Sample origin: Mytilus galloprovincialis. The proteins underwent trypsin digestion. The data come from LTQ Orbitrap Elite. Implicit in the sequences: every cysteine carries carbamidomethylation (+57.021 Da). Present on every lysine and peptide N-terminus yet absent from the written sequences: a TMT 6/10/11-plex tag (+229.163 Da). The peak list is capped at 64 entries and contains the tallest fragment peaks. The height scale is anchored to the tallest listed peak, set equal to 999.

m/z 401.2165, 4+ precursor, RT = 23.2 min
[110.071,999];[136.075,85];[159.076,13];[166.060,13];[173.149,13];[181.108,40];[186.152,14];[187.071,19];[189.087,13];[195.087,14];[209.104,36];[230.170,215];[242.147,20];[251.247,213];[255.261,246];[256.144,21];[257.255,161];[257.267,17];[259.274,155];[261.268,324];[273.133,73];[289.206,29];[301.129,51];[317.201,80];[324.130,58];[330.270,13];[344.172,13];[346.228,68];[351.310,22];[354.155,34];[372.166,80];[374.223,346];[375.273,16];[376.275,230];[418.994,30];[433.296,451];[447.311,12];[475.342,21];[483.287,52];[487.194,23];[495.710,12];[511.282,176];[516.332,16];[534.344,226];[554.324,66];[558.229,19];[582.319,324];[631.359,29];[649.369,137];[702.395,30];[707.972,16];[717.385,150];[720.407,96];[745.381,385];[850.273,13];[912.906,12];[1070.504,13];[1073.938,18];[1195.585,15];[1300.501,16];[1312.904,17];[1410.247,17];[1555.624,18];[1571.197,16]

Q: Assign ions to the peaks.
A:
| m/z | ion |
|---|---|
| 376.275 | y1 |
| 433.296 | y2 |
| 534.344 | y3 |
| 649.369 | y4 |
| 720.407 | y5 |
| 317.201 | b1 |
| 374.223 | b2 |
| 511.282 | b3 |
| 256.144 | b3²⁺ |
| 582.319 | b4 |
| 745.381 | b5 |
| 516.332 | y3-H2O |
| 631.359 | y4-H2O |
| 702.395 | y5-H2O |
| 289.206 | a1 |
| 346.228 | a2 |
| 483.287 | a3 |
| 554.324 | a4 |
| 717.385 | a5 |
| 159.076 | TG internal |
| 181.108 | HA-CO internal |
| 187.071 | AD internal |
| 195.087 | GH internal |
| 209.104 | HA internal |
| 273.133 | YH-CO internal |
| 301.129 | YH internal |
| 324.130 | HAD internal |
| 372.166 | HAY internal |
| 487.194 | YHAD internal |
| 110.071 | imm. H |
| 136.075 | imm. Y |
| 230.170 | cleaved tag |

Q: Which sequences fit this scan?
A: SGHAYHADTGK
Assignment confidence: 99%

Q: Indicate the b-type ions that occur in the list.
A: b1, b2, b3, b4 and b5.

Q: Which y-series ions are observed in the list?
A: y1, y2, y3, y4 and y5.

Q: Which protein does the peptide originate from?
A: C1q domain-containing protein (MGAL_10B028338, A0A8B6BQU4), residues 135 to 145; number of other genes with the same peptide: 3.